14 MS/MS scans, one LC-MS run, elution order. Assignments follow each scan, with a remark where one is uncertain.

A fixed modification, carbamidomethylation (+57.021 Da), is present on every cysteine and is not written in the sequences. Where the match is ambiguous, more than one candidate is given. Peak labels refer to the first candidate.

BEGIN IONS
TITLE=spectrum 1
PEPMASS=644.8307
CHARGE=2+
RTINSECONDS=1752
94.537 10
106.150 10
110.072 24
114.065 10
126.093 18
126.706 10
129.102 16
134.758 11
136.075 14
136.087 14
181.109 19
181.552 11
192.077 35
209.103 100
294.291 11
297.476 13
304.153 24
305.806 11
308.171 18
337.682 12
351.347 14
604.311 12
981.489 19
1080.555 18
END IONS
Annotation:
imm(H)	110.07
imm(K(ac)-NH3)	126.09
y(1)-H2O	129.10
a(2)	181.11
b(2)	209.10
b(3)	308.17
y(8)	981.49
y(9)	1080.56
Possible peptides:
- AHVDEFK(ac)SVSK: 0.55
- AHVDEFKSVSK(ac): 0.05
Observed mass: 1287.647 Da

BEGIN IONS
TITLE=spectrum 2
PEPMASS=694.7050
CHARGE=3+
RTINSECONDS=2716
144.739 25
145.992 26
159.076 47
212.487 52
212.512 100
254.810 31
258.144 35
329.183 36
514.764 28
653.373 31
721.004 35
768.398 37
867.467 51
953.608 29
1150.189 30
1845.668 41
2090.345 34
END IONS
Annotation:
b(2)	159.08
b(3)	258.14
b(4)	329.18
y(6)	653.37
y(7)	768.40
y(8)	867.47
Possible peptides:
- TGVAVNKPAEFTVDAK(ac)HAGK: 0.90
Precursor error: +1.3 ppm; Intensity explained: 36%; Protein: Filamin-A (Flna, Q8BTM8); Observed mass: 2081.093 Da

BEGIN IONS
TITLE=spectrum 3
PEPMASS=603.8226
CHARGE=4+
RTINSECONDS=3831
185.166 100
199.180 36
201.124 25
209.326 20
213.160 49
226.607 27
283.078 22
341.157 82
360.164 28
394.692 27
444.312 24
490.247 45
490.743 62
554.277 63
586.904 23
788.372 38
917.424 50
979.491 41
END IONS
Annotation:
a(2)	185.17
b(2)	213.16
y(7)++	394.69
y(5)	554.28
y(7)	788.37
y(8)	917.42
Possible peptides:
- LVAVSK(ac)TKPADMVIEAYGHGQR: 0.35
- LVAVSKTK(ac)PADMVIEAYGHGQR: 0.25
Observed mass: 2411.261 Da

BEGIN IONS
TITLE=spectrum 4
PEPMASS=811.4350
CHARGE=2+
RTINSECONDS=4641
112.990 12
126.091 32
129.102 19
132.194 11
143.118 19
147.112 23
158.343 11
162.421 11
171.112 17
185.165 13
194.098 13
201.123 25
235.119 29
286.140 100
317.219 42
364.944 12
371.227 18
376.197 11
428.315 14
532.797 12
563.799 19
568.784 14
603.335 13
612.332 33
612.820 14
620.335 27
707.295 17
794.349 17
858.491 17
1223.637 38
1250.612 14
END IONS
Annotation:
imm(K(ac)-NH3)	126.09
y(1)-H2O	129.10
a(2)	143.12
y(1)	147.11
b(2)	171.11
int. PH	235.12
b(3)	286.14
y(2)	317.22
y(9)++	563.80
y(10)++	612.33
y(7)	858.49
y(10)	1223.64
Possible peptides:
- AVDIPHMDIEALK(ac)K: 0.98
Precursor error: +0.6 ppm; Intensity explained: 58%; Protein: Large ribosomal subunit protein uL1 (Rpl10a, P53026); Observed mass: 1620.855 Da

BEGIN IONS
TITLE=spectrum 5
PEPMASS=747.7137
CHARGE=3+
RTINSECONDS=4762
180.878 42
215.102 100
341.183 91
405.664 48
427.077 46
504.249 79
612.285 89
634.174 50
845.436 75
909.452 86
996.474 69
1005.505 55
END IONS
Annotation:
b(2)	215.10
int. PDK	341.18
int. PDKY	504.25
y(5)	612.29
y(8)	909.45
y(9)	996.47
y(17)-NH3++	1005.51
Possible peptides:
- VDLPDKYPFK(ac)SPSIGFM(ox)NK: 0.50
- VDLPDK(ac)YPFKSPSIGFM(ox)NK: 0.10
Observed mass: 2240.119 Da

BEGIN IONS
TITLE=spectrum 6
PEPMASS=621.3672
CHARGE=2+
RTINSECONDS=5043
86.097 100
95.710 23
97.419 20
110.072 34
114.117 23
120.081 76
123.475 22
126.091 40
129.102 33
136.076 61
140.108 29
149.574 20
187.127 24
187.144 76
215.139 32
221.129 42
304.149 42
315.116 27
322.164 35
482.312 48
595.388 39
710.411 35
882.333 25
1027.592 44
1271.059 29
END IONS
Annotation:
imm(L/I)	86.10
imm(F)	120.08
imm(K(ac)-NH3)	126.09
a(2)	187.14
b(2)	215.14
y(4)	482.31
y(5)	595.39
y(6)	710.41
y(8)	1027.59
Possible peptides:
- TIFK(ac)DLPLPR: 0.90
Precursor error: +1.5 ppm; Intensity explained: 50%; Protein: Enoyl-[acyl-carrier-protein] reductase, mitochondrial (Mecr, Q9DCS3); Observed mass: 1240.720 Da

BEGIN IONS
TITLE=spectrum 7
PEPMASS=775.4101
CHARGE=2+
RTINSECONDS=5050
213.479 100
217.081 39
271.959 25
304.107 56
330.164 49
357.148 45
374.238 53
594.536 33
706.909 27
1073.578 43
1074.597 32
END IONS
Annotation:
b(2)	217.08
b(3)	330.16
y(3)	374.24
y(10)	1073.58
Possible peptides:
- TDIFGVEETAIGK(ac)K: 0.85
Precursor error: +1.4 ppm; Intensity explained: 37%; Protein: Splicing factor 3A subunit 1 (Sf3a1, Q8K4Z5); Observed mass: 1548.806 Da

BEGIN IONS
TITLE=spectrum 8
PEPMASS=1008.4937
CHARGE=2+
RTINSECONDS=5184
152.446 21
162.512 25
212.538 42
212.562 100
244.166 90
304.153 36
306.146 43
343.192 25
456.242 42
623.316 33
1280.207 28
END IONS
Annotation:
y(2)	244.17
b(3)	306.15
y(4)	456.24
b(6)	623.32
Possible peptides:
- AAYFGIYDTAK(ac)GM(ox)LPDPK: 0.60
Observed mass: 2014.973 Da

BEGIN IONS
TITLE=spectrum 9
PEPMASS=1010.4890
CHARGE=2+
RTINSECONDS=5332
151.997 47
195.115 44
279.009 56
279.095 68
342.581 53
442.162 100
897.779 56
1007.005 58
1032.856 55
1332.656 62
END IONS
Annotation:
b(2)	279.10
b(3)	442.16
y(12)	1332.66
Possible peptides:
- YDYVFPENGLVAYKDGK(ac): 0.40
- YDYVFPENGLVAYK(ac)DGK: 0.20
Observed mass: 2018.963 Da

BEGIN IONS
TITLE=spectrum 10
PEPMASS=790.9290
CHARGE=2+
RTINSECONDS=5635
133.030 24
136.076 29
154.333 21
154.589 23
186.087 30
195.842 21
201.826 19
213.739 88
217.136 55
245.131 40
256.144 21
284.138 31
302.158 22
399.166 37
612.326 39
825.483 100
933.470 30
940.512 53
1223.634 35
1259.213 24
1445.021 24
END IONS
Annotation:
a(2)	217.14
b(2)	245.13
int. PW-CO	256.14
int. PW	284.14
int. PWD	399.17
y(11)++	612.33
y(8)	825.48
y(9)	940.51
y(11)	1223.63
Possible peptides:
- IMLPWDPSGK(ac)IGPK: 0.75
- IMLPWDPSGKIGPK(ac): 0.15
Protein: Small ribosomal subunit protein uS3 (Rps3, P62908); Observed mass: 1579.843 Da

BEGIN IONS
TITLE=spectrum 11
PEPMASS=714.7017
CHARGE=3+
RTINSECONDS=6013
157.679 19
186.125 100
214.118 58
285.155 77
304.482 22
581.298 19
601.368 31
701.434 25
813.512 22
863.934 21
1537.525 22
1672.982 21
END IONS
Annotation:
a(2)	186.13
b(2)	214.12
b(3)	285.16
y(5)	601.37
y(7)	813.51
Possible peptides:
- NVAVYAESATYCLVK(ac)NAVK: 0.55
Observed mass: 2141.083 Da

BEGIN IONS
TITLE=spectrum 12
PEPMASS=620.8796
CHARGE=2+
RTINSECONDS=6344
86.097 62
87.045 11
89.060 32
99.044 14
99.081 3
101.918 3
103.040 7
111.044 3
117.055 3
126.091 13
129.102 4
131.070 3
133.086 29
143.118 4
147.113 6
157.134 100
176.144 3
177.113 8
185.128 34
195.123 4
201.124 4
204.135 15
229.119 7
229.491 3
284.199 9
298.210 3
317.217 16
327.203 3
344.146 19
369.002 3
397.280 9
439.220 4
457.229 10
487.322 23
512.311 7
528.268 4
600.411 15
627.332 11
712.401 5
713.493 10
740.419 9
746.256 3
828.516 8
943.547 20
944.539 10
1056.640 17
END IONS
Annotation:
imm(L/I)	86.10
imm(K(ac)-NH3)	126.09
y(1)-H2O	129.10
imm(K(ac))	143.12
y(1)	147.11
a(2)	157.13
b(2)	185.13
int. LD-CO	201.12
y(2)	204.14
int. LD	229.12
int. LK(ac)	284.20
b(3)	298.21
y(3)	317.22
int. LDD	344.15
int. LLK(ac)	397.28
int. ILDD	457.23
y(4)	487.32
int. DLLK(ac)	512.31
b(5)	528.27
y(5)	600.41
y(6)	713.49
y(7)	828.52
y(8)	943.55
y(9)	1056.64
Possible peptides:
- AILDDLLK(ac)LGK: 0.99
Precursor error: +0.7 ppm; Intensity explained: 71%; Protein: Long-chain-fatty-acid--CoA ligase 1 (Acsl1, P41216); Observed mass: 1239.745 Da

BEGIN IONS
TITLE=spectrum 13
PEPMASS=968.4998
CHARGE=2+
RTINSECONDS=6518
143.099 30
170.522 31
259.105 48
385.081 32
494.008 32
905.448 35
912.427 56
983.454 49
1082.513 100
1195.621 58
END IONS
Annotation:
b(3)	259.11
y(7)	912.43
y(8)	983.45
y(9)	1082.51
y(10)	1195.62
Possible peptides:
- SNGAIQK(ac)IVAFENAFER: 0.90
Precursor error: +0.0 ppm; Intensity explained: 66%; Protein: General vesicular transport factor p115 (Uso1, Q9Z1Z0); Observed mass: 1934.985 Da

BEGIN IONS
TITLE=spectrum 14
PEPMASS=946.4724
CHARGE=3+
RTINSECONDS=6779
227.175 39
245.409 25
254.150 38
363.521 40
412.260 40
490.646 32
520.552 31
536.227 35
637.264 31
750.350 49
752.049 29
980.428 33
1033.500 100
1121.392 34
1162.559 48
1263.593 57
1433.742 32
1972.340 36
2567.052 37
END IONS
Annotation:
b(2)	227.18
y(4)	536.23
y(5)	637.26
y(6)	750.35
y(9)	1033.50
y(10)	1162.56
y(11)	1263.59
Possible peptides:
- LLAAGVVSAMTCMVK(ac)TESPVLTNSCR: 0.90
Precursor error: -0.1 ppm; Intensity explained: 47%; Protein: Protein unc-45 homolog A (Unc45a, Q99KD5); Observed mass: 2836.395 Da

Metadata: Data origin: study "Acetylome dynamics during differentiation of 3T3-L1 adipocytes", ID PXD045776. Species sampled: Mus musculus. Conditions of this sample: strain: 3T3-L1; material: differentiating adipocyte cells; extract: acetyl-lysine peptide immunoaffinity enrichment. The digest was prepared with trypsin. The mass spectrometer used for acquisition was Q Exactive HF.